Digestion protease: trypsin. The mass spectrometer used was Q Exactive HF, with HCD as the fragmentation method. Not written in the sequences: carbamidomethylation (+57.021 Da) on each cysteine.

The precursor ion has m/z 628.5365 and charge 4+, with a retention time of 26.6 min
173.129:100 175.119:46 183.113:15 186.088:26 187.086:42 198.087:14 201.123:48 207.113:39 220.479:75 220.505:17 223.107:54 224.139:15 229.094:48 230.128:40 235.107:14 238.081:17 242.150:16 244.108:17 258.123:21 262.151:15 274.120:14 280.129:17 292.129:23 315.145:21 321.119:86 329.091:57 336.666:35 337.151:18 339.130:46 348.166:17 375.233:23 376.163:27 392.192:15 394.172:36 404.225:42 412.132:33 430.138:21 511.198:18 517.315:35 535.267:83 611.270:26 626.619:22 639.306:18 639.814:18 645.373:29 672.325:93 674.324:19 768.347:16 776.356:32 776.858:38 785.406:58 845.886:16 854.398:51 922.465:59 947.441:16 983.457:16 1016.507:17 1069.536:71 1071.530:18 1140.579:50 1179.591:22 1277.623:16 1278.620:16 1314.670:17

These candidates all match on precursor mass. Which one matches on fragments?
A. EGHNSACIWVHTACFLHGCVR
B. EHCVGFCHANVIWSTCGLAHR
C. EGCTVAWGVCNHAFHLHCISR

Answer: C
Looking at matched b and y ions, we get 2 for A, 1 for B and 14 for C.

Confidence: 99%
Peaks accounted for:
* 672.325 = y5+
* 535.267 = y4+
* 1069.536 = y8+
* 922.465 = y7+
* 785.406 = y6+
* 329.091 = b3-H2O+
* 854.398 = y14++
* 1140.579 = y9+
* 175.119 = y1+
* 776.858 = y12++ 13C
* 336.666 = y5++
* 776.356 = y12++
* 375.233 = y3+
* 315.145 = internal-AWG
* 430.138 = b4-H2O+
* 947.441 = y15++
* 845.886 = y14-NH3++
* 1278.620 = y10+ 13C
* 1277.623 = y10+
* 262.151 = y2+